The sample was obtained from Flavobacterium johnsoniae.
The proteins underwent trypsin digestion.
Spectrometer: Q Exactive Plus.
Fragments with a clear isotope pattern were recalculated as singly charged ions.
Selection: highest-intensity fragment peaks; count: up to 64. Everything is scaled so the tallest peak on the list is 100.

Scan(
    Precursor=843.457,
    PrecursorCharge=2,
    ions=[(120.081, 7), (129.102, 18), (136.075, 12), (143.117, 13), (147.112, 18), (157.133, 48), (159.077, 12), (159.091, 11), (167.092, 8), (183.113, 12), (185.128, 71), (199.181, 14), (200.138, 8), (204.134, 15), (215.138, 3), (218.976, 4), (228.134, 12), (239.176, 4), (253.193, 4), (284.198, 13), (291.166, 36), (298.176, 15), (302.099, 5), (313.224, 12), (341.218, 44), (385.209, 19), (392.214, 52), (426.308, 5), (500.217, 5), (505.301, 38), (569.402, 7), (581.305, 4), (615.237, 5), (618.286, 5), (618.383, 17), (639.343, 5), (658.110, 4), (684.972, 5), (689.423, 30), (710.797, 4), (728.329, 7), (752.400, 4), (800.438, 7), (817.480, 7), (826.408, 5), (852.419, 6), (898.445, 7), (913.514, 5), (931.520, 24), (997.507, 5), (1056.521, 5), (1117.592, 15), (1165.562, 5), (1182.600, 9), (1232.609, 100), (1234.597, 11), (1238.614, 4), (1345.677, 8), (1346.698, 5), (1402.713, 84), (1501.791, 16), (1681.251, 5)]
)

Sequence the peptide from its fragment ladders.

Precursor m/z 843.457 at 2+ works out to 1684.899 Da neutral mass.

y series (read from the C-terminus; start 19.018, water plus a proton):
y1 147.112: +128.094 = K
y2 204.134: +57.022 = G
y3 291.166: +87.032 = S
y4 392.214: +101.048 = T
y5 505.301: +113.087 = L/I
y6 618.383: +113.082 = L/I
y7 689.423: +71.040 = A
y8 817.480: +128.057 = Q
y9 931.520: +114.040 = N
y10 1117.592: +186.072 = E(+57.02)
y11 1232.609: +115.017 = D
y12 1345.677: +113.068 = L/I
y13 1402.713: +57.036 = G
y14 1501.791: +99.078 = V
Spacing between the final y ion and MH+: 184.12 = perhaps A + L/I (order unknown)

b ladder (N-terminus first), start = proton (1.007):
b2 185.128: +184.121 = perhaps A + L/I (order unknown)
b3 284.198: +99.070 = V
b4 341.218: +57.020 = G
b ion 997.507: +656.289 = unidentified residues

These steps get as far as {184.121}VGLDE(cam)NQALLTSGK, leaving the gaps open. L stands for leucine or isoleucine, which have the same mass.

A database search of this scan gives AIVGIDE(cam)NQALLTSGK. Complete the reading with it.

184.121 = AI (calculated 184.121)
Calculated mass 1684.900 Da; observed 1684.899 Da.

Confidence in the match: 0.85
Fragment assignments: 1232.61 -> y11, 1402.71 -> y13, 185.13 -> b2, 392.21 -> y4, 157.13 -> a2, 341.22 -> b4, 505.30 -> y5, 291.17 -> y3, 689.42 -> y7, 931.52 -> y9, 385.21 -> int. VGID, 129.10 -> y1-18, 147.11 -> y1, 618.38 -> y6, 1501.79 -> y14, 204.13 -> y2, 1117.59 -> y10, 284.20 -> b3, 313.22 -> a4, 1345.68 -> y12, 800.44 -> y8-17, 817.48 -> y8, 852.42 -> b8-17, 913.51 -> y9-18, 997.51 -> b9, 302.10 -> int. DE(cam), 215.14 -> int. LT